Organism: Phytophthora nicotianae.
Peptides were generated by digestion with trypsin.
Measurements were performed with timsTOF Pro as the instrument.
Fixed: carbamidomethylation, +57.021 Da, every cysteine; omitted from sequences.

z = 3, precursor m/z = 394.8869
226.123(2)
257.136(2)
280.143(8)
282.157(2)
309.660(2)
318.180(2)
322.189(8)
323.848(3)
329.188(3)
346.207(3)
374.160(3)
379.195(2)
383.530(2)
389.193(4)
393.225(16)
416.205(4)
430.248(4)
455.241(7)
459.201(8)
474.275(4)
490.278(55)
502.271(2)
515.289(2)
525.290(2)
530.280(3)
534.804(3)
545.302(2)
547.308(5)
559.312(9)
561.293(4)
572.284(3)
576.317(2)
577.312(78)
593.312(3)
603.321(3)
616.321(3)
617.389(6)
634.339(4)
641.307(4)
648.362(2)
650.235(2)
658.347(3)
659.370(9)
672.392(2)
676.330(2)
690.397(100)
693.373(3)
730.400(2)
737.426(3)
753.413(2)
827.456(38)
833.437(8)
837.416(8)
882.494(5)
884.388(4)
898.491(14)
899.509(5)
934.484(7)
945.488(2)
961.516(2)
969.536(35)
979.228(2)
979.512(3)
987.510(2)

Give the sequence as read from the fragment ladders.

The precursor has m/z 394.8869 and charge 3+, which gives a neutral mass of 1181.639 Da.

With water plus a proton (19.018) as the starting point, the y ladder from the C-terminus reads:
y2 322.189: +303.171 = possibly F + R (order not shown)
y3 393.225: +71.036 = A
y4 490.278: +97.053 = P
y5 577.312: +87.034 = S
y6 690.397: +113.085 = L/I
y7 827.456: +137.059 = H
y8 898.491: +71.035 = A
y9 969.536: +71.045 = A
MH+ exceeds the last y ion by 213.11, corresponding to possibly G + R, or N + V (order not shown)

Reading, N- to C-terminus: <213.11>AAHLSPA<303.171> (unresolved stretches are given as masses). L = Leu or Ile.

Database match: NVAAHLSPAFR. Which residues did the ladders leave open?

213.11 Da is NV, whose residues add up to 213.111.
303.171 Da is FR, whose residues add up to 303.170.
Total: 1181.631 Da calculated, 1181.639 Da from the precursor.

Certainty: almost certain
Annotated peaks: {"690.397": "y6", "577.312": "y5", "490.278": "y4", "827.456": "y7", "969.536": "y9", "393.225": "y3", "898.491": "y8", "280.143": "int. AAH", "322.189": "y2", "534.804": "y10 2+", "693.373": "b7", "323.848": "y9 3+", "672.392": "y6-H2O"}